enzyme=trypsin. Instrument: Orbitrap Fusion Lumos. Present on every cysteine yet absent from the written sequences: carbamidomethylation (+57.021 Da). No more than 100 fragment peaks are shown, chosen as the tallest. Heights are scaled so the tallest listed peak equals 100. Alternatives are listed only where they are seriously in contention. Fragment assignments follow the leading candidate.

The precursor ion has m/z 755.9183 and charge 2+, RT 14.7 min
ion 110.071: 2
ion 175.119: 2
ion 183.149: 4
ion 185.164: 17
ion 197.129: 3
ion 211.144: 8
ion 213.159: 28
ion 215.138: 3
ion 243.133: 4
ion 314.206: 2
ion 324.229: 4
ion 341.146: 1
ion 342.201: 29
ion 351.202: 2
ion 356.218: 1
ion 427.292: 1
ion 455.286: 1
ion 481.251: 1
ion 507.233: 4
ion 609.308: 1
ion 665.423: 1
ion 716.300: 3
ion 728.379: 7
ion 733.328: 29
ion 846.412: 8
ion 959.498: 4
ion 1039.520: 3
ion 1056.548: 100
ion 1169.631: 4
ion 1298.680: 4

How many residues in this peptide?
Peptide length = 13 residues.

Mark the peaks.
ion	m/z
y(1)	175.12
y(4)	507.23
y(6)	733.33
y(7)	846.41
y(8)	959.50
y(9)	1056.55
y(10)	1169.63
y(11)	1298.68
b(2)	213.16
b(3)	342.20
b(4)	455.29
b(6)	665.42
y(6)-NH3	716.30
y(9)-NH3	1039.52
a(2)	185.16
a(3)	314.21
a(4)	427.29
internal IP-CO	183.15
internal IP	211.14
internal LE-CO	215.14
internal LE	243.13
internal IPL	324.23
internal PEN	341.15
internal LEI	356.22

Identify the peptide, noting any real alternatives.
* VLEIPLLPENSMR: very strong